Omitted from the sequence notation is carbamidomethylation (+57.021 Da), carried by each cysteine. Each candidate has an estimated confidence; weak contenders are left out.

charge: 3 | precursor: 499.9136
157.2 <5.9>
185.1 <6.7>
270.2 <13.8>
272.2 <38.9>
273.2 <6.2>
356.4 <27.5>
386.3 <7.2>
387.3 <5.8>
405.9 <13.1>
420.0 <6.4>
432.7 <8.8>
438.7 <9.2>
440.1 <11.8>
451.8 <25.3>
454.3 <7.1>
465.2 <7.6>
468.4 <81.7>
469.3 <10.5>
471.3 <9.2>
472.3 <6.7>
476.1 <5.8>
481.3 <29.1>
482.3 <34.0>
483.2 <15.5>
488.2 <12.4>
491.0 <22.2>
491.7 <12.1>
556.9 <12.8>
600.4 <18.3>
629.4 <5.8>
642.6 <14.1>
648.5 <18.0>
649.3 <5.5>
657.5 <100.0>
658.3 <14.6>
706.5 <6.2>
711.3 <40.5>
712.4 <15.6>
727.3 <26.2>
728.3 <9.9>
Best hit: AINSLPPM[Oxidation]QHMSR
Match confidence: fair
Competing matches: AINSLPPMQHM[Oxidation]SR (speculative)
The site of the modification is ambiguous.
Measured neutral mass: 1496.719 Da
Peak identities (best match):
185.1,b2
386.3,b4
438.7,y11³⁺
451.8,y7²⁺
471.3,a5
481.3,b5-H2O
482.3,b5-NH3
556.9,y9²⁺
600.4,y10²⁺
648.5,y11-H2O²⁺
657.5,y11²⁺

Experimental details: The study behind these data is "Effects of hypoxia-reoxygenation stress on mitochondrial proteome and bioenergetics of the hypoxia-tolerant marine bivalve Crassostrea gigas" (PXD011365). The sample is from Magallana gigas. Conditions of this sample: material: gill mitochondria; extract: phosphoprotein-enriched mitochondrial proteins. Protein cleavage by trypsin. The fragment scans are low resolution (about ±0.5 m/z).